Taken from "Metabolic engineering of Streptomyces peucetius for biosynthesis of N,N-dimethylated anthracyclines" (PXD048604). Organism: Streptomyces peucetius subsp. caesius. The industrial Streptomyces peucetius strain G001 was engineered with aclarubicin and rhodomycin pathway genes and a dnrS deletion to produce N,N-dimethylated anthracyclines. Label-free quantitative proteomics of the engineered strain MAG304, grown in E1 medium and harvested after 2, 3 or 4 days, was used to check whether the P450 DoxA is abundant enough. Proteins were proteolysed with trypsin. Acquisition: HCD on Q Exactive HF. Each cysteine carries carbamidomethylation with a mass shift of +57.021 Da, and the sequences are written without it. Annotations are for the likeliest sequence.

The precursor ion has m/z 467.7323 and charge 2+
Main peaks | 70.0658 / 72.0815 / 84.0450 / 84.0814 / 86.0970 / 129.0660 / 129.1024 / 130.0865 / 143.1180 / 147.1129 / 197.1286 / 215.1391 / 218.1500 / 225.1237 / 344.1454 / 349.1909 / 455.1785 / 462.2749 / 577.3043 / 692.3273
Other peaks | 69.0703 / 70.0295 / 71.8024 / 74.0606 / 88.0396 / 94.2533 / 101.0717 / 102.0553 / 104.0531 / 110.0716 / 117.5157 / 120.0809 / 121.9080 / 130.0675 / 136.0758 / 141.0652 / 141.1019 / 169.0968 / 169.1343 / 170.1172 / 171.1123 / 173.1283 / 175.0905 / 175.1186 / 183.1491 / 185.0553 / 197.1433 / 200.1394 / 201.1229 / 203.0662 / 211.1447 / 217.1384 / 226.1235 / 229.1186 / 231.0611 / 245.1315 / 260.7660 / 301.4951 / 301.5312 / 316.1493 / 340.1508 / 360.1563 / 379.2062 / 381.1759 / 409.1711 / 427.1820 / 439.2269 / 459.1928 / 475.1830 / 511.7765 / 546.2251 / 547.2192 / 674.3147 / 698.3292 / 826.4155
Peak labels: 86.0970: L/I immonium, 215.1391: a2, 218.1500: y2, 147.1129: y1, 129.1024: y1-18, 692.3273: y6, 344.1454: int. IDD, 349.1909: y3, 225.1237: b2-18, 84.0814: K-17 immonium, 462.2749: y4, 455.1785: b4-18, 130.0865: y1-17, 84.0450: E-18 immonium, 577.3043: y5, 88.0396: D immonium, 200.1394: y2-18, 231.0611: int. DD, 340.1508: b3-18, 201.1229: y2-17, 102.0553: a1, 475.1830: int. DDLM, 104.0531: M immonium, 229.1186: int. ID, 674.3147: y6-18, 360.1563: int. DLM, 245.1315: int. LM, 217.1384: int. LM-28, 203.0662: int. DD-28
Rank 1: EIDDLMAK (confidence 99%)
Calculated monoisotopic mass: 933.4477 Da; Share of listed intensity explained: 57%; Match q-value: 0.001; Measured neutral mass: 933.450 Da